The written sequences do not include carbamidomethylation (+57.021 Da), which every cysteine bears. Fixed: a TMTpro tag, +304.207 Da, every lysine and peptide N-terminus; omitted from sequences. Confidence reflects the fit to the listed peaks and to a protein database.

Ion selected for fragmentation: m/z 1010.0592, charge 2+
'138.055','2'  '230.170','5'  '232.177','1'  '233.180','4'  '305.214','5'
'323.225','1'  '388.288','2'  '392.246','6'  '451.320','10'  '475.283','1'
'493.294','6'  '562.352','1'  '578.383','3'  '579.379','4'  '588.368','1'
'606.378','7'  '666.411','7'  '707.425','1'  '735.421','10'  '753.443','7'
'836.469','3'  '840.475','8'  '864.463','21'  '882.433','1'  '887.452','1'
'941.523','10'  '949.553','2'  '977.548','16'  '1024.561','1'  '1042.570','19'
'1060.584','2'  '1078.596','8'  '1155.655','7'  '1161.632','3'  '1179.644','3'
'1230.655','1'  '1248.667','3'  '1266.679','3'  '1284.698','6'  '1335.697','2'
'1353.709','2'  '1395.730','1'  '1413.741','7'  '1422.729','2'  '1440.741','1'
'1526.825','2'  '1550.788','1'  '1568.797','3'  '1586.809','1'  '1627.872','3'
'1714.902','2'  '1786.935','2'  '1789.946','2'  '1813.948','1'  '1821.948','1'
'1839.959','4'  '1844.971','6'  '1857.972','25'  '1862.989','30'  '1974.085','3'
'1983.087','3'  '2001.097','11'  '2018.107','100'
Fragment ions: whole tag 305.214; b1 392.246; y1 451.320; b2-18 475.283; b2 493.294; y2-17 562.352; a3 578.383; y2 579.379; b3-18 588.368; b3 606.378; y3 666.411; a4 707.425; b4 735.421; y4 753.443; a5 836.469; y5 840.475; b5 864.463; y6 941.523; a6 949.553; b6 977.548; y7-18 1024.561; y7 1042.570; b7-18 1060.584; b7 1078.596; y8 1155.655; b8-18 1161.632; b8 1179.644; b9-18 1248.667; b9 1266.679; y9 1284.698; b10-18 1335.697; b10 1353.709; y10-18 1395.730; y10 1413.741; b11-18 1422.729; b11 1440.741; y11 1526.825; b12-18 1550.788; b12 1568.797; y12 1627.872
Best match: STIEEITTSSSQK
Match confidence: 99%
Other candidates: nothing close
PTMs: only the fixed ones; Calculated mass: 2018.1029 Da; Bond coverage: 12 of 12; Residues whose order the peaks leave open: none

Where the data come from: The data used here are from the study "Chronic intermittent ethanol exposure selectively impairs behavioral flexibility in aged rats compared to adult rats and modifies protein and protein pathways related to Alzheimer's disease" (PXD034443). Species: Rattus norvegicus. The proteins had been digested by trypsin. The spectra were recorded on Q Exactive HF.